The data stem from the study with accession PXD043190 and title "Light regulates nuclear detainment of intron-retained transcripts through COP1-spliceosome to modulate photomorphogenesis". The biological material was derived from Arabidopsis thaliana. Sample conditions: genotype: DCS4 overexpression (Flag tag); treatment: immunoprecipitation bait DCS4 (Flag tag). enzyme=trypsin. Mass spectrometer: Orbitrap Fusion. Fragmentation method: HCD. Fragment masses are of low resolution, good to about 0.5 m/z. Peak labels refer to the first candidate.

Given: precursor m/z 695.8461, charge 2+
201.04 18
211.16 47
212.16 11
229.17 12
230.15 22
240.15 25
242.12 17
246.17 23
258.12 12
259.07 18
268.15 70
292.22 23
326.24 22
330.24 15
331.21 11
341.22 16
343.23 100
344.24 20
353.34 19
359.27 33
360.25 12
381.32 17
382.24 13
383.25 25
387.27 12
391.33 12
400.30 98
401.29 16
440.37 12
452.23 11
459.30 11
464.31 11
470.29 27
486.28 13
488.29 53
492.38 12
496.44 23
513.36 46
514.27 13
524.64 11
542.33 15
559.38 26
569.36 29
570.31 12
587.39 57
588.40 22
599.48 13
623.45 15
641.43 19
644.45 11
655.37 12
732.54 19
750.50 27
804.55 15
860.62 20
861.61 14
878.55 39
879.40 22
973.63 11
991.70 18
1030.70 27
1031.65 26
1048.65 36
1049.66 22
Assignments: 246.17: y2 +LN | 343.23: y3 +P | 400.30: y4 +G | 513.36: y5 +L | 641.43: y6 +Q | 804.55: y7 +Y | 230.15: b3 +TGA | 359.27: b4 +E | 488.29: b5 +E | 587.39: b6 +V | 750.50: b7 +Y | 878.55: b8 +Q | 991.70: b9 +L | 1048.65: b10 +G | 229.17: y2-17 | 326.24: y3-17 | 383.25: y4-17 | 341.22: b4-18 | 470.29: b5-18 | 569.36: b6-18 | 973.63: b9-18 | 559.38: a6 | 360.25: b4 isotope | 401.29: y4 isotope | 514.27: y5 isotope | 570.31: b6-18 isotope | 588.40: b6 isotope | 879.40: b8 isotope | 1049.66: b10 isotope
Match: TGAEEVYQLGPLN (99%)
Modified residues: none
Chemical formula: C61H95N15O22
Calculated mass: 1389.6776 Da
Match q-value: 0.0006
Order taken from the database: T1-A3, L12-N13